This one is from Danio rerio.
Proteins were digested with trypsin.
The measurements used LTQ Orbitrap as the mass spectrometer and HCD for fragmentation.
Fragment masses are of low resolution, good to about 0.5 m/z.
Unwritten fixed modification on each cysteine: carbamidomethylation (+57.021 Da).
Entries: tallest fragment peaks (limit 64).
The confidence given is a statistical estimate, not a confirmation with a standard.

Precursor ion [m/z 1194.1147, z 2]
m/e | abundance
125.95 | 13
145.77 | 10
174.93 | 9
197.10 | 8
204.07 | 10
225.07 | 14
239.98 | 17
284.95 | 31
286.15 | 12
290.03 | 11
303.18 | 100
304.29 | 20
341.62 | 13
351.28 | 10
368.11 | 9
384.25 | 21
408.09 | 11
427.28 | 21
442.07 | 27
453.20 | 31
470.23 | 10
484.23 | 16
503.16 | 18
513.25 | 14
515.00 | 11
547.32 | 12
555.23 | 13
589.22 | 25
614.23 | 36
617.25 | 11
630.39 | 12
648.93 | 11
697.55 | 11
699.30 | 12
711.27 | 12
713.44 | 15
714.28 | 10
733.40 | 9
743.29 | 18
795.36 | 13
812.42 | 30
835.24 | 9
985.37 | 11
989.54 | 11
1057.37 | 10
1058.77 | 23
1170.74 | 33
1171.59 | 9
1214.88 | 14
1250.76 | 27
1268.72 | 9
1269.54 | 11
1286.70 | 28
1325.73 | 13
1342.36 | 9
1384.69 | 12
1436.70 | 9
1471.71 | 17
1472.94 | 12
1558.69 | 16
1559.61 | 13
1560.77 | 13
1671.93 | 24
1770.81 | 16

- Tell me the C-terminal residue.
  R = arginine.

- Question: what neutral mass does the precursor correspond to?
  The m/z less the proton mass (1.00728), all multiplied by 2, is 2386.215 Da.

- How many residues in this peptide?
  It has 22 residues.

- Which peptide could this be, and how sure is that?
  FGQNGLVISSVDIQSVEPVDQR, very high, 99%

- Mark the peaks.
  m/z 174.93: y1+
m/z 303.18: y2+
m/z 589.22: a6+
m/z 614.23: y5+
m/z 617.25: b6+
m/z 699.30: b7-NH3+
m/z 743.29: y6+
m/z 812.42: b8-NH3+
m/z 985.37: b10-H2O+
m/z 1057.37: y9+
m/z 1170.74: y10+
m/z 1171.59: y10+ isotope
m/z 1384.69: y12+
m/z 1471.71: y13+
m/z 1558.69: y14+
m/z 1559.61: y14+ isotope
m/z 1671.93: y15+
m/z 1770.81: y16+

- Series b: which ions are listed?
  b6.